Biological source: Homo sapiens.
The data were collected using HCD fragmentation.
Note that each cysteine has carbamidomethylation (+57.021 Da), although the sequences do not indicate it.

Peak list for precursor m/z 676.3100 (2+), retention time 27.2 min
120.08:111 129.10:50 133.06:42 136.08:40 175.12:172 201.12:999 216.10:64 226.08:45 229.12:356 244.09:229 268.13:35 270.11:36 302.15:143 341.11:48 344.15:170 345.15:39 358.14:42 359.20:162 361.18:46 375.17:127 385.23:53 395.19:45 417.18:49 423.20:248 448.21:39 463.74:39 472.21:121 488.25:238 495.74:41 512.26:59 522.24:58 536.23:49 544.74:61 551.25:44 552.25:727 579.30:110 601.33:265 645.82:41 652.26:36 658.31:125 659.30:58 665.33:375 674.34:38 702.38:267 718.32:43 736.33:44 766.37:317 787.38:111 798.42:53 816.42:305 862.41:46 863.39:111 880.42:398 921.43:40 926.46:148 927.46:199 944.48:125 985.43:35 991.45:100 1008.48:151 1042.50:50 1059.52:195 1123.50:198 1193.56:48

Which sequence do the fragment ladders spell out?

The precursor m/z of 676.3100 at charge 2+ translates to a neutral mass of 1350.605 Da.

From a start of water plus a proton (19.018), the y ions read from the C-terminal end:
y1 175.12: +156.10 = R
y3 423.20: +248.08 = possibly M(+15.99) + T (order not shown)
y4 552.25: +129.05 = E
y5 665.33: +113.08 = L/I
y6 766.37: +101.04 = T
y7 880.42: +114.05 = N
y8 1008.48: +128.06 = Q
y9 1123.50: +115.02 = D
Going from the last y ion to the whole peptide (MH+): 228.11 = possibly D + L/I, or E + V, or M + P (order not shown)

b ions in order from the N-terminus, measured from a proton (1.007):
b2 229.12: +228.11 = possibly D + L/I, or E + V, or M + P (order not shown)
b3 344.15: +115.03 = D
b4 472.21: +128.06 = Q

So far the sequence reads [228.11 Da]DQNTLE[248.08 Da]R, with masses in place of the unread parts. Mass does not tell L from I, so L stands for either.

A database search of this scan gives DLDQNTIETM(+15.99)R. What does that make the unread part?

- DL: calculated 228.111, observed 228.11
- TM(+15.99): calculated 248.083, observed 248.08
Calculated mass 1350.609 Da; observed 1350.605 Da.

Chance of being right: 90%
Assignments: y1 (175.12); y3 (423.20); y4 (552.25); y5 (665.33); y6 (766.37); y7 (880.42); y8 (1008.48); y9 (1123.50); b2 (229.12); b3 (344.15); b4 (472.21); y3-CH4SO (359.20); y4-CH4SO (488.25); y5-CH4SO (601.33); y6-CH4SO (702.38); y7-CH4SO (816.42); y7-H2O (862.41); y7-NH3 (863.39); y8-CH4SO (944.48); y8-NH3 (991.45); y8-H2O^2 (495.74); y9-CH4SO (1059.52); a2 (201.12); internal NT (216.10); internal DQ (244.09); internal DQN (358.14)